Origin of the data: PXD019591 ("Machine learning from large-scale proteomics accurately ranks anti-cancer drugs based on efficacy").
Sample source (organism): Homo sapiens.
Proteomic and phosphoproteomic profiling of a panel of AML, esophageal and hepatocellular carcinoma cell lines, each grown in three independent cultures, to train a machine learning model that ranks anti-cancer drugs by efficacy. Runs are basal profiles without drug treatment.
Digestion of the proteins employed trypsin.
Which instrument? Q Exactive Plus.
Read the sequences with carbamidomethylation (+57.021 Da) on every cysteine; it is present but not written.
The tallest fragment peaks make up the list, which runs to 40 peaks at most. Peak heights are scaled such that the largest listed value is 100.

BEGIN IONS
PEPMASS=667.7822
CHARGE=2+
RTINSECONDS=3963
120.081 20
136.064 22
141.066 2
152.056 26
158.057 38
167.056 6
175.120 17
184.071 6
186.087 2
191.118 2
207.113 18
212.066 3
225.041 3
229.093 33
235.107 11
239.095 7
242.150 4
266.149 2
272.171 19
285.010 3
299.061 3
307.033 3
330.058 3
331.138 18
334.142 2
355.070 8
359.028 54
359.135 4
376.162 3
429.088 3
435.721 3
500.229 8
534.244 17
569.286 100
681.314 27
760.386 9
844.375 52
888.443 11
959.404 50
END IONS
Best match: [+43.0058]-NAFDYFNNMR (0.85)
Monoisotopic mass: 1333.5510 Da
Mass error: -0.8 ppm
Bond coverage: 7 of 9
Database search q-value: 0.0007
Protein's organism: Homo sapiens
Observed mass: 1333.550 Da
Stretches of unproven order: N7-M9
Explained peaks: 844.375: y6; 959.404: y7; 158.057: b1; 229.093: b2; 681.314: y5; 120.081: F immonium; 175.120: y1; 534.244: y4; 359.135: b3-NH3; 212.066: b2-NH3; 376.162: b3; 334.142: internal-AFD